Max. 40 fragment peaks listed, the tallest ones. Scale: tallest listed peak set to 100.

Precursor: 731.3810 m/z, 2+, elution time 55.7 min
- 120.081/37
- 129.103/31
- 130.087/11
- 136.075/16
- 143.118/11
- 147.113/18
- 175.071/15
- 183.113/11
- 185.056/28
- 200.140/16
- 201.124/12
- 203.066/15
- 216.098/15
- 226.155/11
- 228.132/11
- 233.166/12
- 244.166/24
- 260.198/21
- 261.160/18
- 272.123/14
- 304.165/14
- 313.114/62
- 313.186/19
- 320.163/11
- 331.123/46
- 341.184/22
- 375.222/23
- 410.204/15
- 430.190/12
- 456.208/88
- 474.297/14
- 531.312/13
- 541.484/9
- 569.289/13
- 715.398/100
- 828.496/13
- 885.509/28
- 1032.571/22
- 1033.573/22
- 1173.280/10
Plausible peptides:
  DSQVFGLPSGVDIK: 99%
PTMs: none
Calculated monoisotopic mass: 1460.7511 Da
Precursor error: -2.5 ppm
Explained intensity: 80%
Cleavages seen: 11 of 13
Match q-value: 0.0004
Precursor neutral mass: 1460.747 Da
Explained peaks:
imm(F) 120.081
y1-H2O 129.103
y1-NH3 130.087
y1 147.113
a2 175.071
b2-H2O 185.056
internal QV-CO 200.140
b2 203.066
internal SQ 216.098
internal QV 228.132
y2 260.198
internal GVD 272.123
internal VFG 304.165
b3-H2O 313.114
b3 331.123
internal PSGV 341.184
y3 375.222
b4 430.190
internal PSGVD 456.208
y4 474.297
y5 531.312
internal PSGVDI 569.289
y7 715.398
y8 828.496
y9 885.509
y10 1032.571
y10 M+1 1033.573

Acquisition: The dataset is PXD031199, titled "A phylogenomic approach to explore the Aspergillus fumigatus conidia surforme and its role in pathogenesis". Conditions of this sample: material: conidial surface peptides (trypsin shaving); medium: potato dextrose agar. Cleavage enzyme: trypsin. Data were collected on Q Exactive HF.